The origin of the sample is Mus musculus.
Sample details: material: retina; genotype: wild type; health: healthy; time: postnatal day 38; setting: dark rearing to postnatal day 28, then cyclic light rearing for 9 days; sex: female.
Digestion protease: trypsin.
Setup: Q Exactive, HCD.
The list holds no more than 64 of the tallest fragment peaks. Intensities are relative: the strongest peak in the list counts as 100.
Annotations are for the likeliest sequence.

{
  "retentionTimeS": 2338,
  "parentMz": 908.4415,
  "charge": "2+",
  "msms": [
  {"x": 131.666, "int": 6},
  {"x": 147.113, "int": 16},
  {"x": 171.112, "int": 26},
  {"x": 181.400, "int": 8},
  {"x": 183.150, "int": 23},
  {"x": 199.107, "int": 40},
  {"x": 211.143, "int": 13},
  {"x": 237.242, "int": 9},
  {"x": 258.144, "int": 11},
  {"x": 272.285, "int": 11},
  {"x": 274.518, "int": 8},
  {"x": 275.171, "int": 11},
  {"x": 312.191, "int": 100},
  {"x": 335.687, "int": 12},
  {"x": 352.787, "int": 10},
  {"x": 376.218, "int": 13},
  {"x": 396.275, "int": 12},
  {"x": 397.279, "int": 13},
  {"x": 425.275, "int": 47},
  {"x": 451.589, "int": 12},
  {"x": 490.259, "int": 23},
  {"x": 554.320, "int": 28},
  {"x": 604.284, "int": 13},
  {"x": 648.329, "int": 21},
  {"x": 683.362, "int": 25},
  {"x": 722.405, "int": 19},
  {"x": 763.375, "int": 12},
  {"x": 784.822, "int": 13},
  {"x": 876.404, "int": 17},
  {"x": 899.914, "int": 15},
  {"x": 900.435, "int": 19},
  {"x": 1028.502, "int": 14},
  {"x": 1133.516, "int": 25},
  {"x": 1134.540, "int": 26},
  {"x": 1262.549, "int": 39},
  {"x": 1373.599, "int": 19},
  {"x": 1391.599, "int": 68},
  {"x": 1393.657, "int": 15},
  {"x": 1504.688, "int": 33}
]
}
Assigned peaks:
ion	m/z
y_1 +K	147.113
y_2 +Q	275.171
y_3 +T	376.218
y_4 +N	490.259
y_6 +SA	648.329
y_10	1133.516
y_11 +E	1262.549
y_12 +E	1391.599
y_13 +I	1504.688
b_2 +TP	199.107
b_3 +I	312.191
b_4 +I	425.275
b_5 +E	554.320
b_6 +E	683.362
y_2-NH3	258.144
y_12-H2O	1373.599
a_2	171.112
a_4	397.279
internal PI-CO	183.150
internal PI	211.143
Best candidate: TPIIEEEQNNSANTQK (0.99)
Mods: none; Theoretical neutral mass: 1814.8646 Da; Precursor error: +2.1 ppm; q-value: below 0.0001; Protein's organism: Mus musculus; Observed mass: 1814.868 Da